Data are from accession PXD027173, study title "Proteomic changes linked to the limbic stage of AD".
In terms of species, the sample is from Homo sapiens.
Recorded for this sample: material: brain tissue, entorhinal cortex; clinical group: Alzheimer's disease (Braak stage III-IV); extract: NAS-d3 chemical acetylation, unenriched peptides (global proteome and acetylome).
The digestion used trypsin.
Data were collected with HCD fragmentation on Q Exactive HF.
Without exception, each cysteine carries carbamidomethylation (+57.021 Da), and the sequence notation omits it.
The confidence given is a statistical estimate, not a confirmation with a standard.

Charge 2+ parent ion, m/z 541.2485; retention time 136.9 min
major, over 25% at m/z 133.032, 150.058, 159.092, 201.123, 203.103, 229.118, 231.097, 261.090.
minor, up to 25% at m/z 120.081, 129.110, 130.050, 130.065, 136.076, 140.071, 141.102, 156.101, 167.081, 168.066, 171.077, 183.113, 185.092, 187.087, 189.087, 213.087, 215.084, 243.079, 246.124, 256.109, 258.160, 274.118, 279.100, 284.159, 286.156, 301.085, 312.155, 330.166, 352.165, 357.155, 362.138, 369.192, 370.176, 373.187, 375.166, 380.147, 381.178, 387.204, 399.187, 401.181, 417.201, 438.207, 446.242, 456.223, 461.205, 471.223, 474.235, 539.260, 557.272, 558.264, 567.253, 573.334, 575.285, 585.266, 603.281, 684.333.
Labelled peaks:
  150.058 y1 +M
  279.100 y2 +E
  380.147 y3 +T
  229.118 b2 +DL
  330.166 b3 +T
  417.201 b4 +S
  603.281 b5 +W
  261.090 y2-H2O
  362.138 y3-H2O
  461.205 y4-H2O
  312.155 b3-H2O
  399.187 b4-H2O
  585.266 b5-H2O
  684.333 b6-H2O
  201.123 a2
  575.285 a5
  171.077 internal TS-H2O
  189.087 internal TS
  203.103 internal TE-CO
  213.087 internal TE-H2O
  231.097 internal TE
  246.124 internal SW-CO
  256.109 internal SW-H2O
  258.160 internal WV-CO
  274.118 internal SW
  286.156 internal WV
  357.155 internal TSW-H2O
  369.192 internal WVT-H2O
  373.187 internal SWV
  375.166 internal TSW
  387.204 internal WVT
  474.235 internal TSWV
  159.092 imm. W
Possible peptides:
  DLTSWVTEM	very strong, 99%
PTMs: none | Formula: C47H72N10O17S | Calculated mass: 1080.4798 Da | Intensity explained: 74% | Bond coverage: 7 of 8 | Species: Homo sapiens | Precursor neutral mass: 1080.482 Da | Termini: one end was not made by the enzyme